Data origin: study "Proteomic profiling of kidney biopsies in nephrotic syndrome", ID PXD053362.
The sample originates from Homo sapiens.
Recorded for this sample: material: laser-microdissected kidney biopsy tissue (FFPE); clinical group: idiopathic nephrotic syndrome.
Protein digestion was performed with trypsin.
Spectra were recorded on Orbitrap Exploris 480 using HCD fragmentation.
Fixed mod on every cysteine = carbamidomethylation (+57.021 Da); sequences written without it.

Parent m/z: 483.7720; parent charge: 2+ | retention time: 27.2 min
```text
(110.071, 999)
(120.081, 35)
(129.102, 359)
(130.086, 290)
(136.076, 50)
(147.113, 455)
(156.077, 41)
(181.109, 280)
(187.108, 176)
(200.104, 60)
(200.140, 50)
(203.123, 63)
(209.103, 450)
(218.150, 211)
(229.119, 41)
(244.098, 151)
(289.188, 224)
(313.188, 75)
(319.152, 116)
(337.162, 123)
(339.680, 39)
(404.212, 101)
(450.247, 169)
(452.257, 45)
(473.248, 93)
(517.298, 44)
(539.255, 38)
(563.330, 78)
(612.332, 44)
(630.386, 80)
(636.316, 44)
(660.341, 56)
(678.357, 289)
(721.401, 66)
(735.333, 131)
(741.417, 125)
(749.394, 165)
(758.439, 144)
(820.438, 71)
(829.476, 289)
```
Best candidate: HAQLLDAAK
Est. probability: 0.99
Elemental formula: C42H71N13O13 | Monoisotopic mass: 965.5294 Da | Intensity explained: 86% | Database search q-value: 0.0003 | Protein match: N-acylglucosamine 2-epimerase (RENBP, P51606) | Protein's organism: Homo sapiens | Order not shown by the fragments: none
Identified fragments:
- 147.113: y1
- 218.150: y2
- 289.188: y3
- 404.212: y4
- 517.298: y5
- 630.386: y6
- 758.439: y7
- 829.476: y8
- 209.103: b2
- 337.162: b3
- 450.247: b4
- 563.330: b5
- 678.357: b6
- 339.680: b6 2+
- 749.394: b7
- 820.438: b8
- 129.102: y1-H2O
- 130.086: y1-NH3
- 200.140: y2-H2O
- 741.417: y7-NH3
- 319.152: b3-H2O
- 660.341: b6-H2O
- 181.109: a2
- 721.401: a7
- 200.104: internal AQ
- 229.119: internal LD
- 313.188: internal AQL
- 110.071: immonium H